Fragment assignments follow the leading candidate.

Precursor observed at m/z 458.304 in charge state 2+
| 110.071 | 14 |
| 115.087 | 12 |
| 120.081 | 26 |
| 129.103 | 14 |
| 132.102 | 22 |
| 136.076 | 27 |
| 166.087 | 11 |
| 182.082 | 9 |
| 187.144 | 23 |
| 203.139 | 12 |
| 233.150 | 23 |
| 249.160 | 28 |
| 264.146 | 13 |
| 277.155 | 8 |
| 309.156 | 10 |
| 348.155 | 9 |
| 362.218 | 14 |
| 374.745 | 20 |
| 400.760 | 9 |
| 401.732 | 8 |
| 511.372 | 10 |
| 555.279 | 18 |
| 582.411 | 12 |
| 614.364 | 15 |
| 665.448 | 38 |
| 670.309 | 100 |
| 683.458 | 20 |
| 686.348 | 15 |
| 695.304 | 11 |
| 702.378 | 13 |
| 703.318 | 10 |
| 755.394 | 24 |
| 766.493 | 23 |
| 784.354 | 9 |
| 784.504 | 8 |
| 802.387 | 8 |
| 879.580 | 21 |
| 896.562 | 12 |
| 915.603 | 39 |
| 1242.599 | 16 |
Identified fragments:
| m/z | ion |
|---|---|
| 132.102 | y1 |
| 233.150 | y2 |
| 511.372 | b4 |
| 582.411 | b5 |
| 683.458 | b6 |
| 784.504 | b7 |
| 665.448 | b6-H2O |
| 766.493 | b7-H2O |
| 915.603 | precursor |
Match: RKIIATTL - 0.95
PTMs: none | Formula: C41H78N12O11 | Intensity explained: 26% | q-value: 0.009 | Protein: Mitogen-activated protein kinase kinase kinase 5 (MAP3K5, Q99683) | Residues whose order the peaks leave open: R1-I4

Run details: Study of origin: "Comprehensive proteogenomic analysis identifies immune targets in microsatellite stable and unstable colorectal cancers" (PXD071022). The sample is from Homo sapiens. Conditions of this sample: material: primary tumor tissue (colon); clinical group: colorectal adenocarcinoma; extract: HLA class I peptides (W6/32 immunoprecipitation). No protease was used to prepare these peptides. The instrument used was Orbitrap Ascend.